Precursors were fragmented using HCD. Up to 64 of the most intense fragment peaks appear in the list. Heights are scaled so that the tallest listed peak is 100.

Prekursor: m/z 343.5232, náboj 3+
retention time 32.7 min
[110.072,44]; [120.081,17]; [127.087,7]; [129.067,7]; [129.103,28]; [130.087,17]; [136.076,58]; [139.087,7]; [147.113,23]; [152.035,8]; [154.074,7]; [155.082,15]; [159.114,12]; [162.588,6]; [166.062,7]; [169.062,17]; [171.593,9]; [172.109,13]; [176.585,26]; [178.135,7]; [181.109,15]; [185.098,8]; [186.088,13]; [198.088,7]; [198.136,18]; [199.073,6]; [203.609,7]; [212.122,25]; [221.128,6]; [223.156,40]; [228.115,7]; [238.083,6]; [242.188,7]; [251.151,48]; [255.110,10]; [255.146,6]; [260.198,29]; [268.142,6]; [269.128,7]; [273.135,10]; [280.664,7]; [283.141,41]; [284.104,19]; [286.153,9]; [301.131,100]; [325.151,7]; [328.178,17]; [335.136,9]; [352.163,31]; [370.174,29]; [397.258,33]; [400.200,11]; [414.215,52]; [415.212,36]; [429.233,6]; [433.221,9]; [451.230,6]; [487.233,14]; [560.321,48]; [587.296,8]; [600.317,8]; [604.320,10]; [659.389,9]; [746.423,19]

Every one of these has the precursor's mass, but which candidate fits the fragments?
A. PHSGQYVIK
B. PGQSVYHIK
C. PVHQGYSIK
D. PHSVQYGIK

Answer B: PGQSVYHIK. The counts of b and y ions that match are 2 for A, 10 for B, 2 for C and 3 for D.

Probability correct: 99%
Fragment annotation: 136.076 = Imm-Y; 414.215 = int YHI; 560.321 = y4; 110.072 = Imm-H; 283.141 = b3; 397.258 = y3; 352.163 = b4-H2O; 260.198 = y2; 370.174 = b4; 129.103 = y1-H2O; 147.113 = y1; 746.423 = y6; 130.087 = y1-NH3; 155.082 = b2; 487.233 = int SVYH; 400.200 = int VYH; 659.389 = y5; 127.087 = a2; 280.664 = y4^2; 242.188 = y2-H2O; 255.146 = a3; 429.233 = y7-NH3^2; 451.230 = b5-H2O